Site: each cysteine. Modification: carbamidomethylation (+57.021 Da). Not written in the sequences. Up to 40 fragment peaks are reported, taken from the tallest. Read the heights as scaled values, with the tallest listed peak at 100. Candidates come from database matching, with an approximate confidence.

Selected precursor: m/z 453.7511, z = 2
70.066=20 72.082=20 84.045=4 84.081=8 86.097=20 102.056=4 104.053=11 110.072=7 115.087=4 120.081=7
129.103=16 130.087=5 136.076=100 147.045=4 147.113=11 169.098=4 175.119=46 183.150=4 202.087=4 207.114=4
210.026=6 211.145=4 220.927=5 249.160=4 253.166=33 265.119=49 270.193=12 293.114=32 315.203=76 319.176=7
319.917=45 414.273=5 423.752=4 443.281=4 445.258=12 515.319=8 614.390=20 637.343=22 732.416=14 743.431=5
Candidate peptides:
  YEVTVPAK: secure, 99%
Molecular formula: C42H67N9O13 | Mass error: +2.0 ppm | Backbone bonds with an ion: 6 of 7 | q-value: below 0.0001 | Order not fixed by the main ion series: P6-A7
Fragment annotation: 70.066 -> immonium P; 72.082 -> immonium V; 84.045 -> immonium E-H2O; 84.081 -> immonium K-NH3; 102.056 -> immonium E; 129.103 -> y1-H2O; 130.087 -> y1-NH3; 136.076 -> immonium Y; 147.113 -> y1; 169.098 -> int(PA); 249.160 -> y5-H2O++; 265.119 -> a2; 293.114 -> b2; 315.203 -> y3; 414.273 -> y4; 515.319 -> y5; 614.390 -> y6; 743.431 -> y7

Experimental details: The sample was sourced from Pseudomonas aeruginosa PAO1. Conditions of this sample: strain: PAO1; material: cell lysate; medium: iron-starvation medium. Digested with trypsin. Spectra from Q Exactive.